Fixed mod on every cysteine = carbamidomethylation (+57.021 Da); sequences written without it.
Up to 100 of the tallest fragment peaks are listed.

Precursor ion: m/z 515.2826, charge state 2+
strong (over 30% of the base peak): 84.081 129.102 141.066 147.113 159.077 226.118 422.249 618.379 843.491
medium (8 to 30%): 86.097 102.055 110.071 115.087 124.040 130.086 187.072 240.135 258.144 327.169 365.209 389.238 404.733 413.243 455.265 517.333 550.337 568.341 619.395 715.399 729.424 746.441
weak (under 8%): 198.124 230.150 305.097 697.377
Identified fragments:
84.081  K-NH3 immonium
86.097  L/I immonium
102.055  E immonium
129.102  y1-H2O
130.086  y1-NH3
147.113  y1
159.077  a2
187.072  b2
198.124  internal-PQ-CO
226.118  internal-PQ
230.150  internal-TK
258.144  y2-H2O
365.209  y6-NH3^2
389.238  y3
413.243  y7-H2O^2
422.249  y7^2
517.333  y4
568.341  internal-PQTKL
618.379  y5
729.424  y6-NH3
746.441  y6
843.491  y7
Candidates, best first: {"GEPQTKLEK": 0.99}
Elemental formula: C44H76N12O16
Theoretical neutral mass: 1028.5502 Da
Error: +0.4 ppm
Bond coverage: 6 of 8
Protein match: DNA topoisomerase 4 subunit B (parE, A0A1I7N0Q0)
Location: 174-182
Order not fixed by the main ion series: G1-E2, L7-E8

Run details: Species sampled: Hyphomicrobium sp. MC8b. Experimental condition: strain: MC8b; material: cells; medium: mineral minimal medium; time: exponential phase; genome: PRJEB40967. The enzyme used for digestion was trypsin. Run on Q Exactive HF.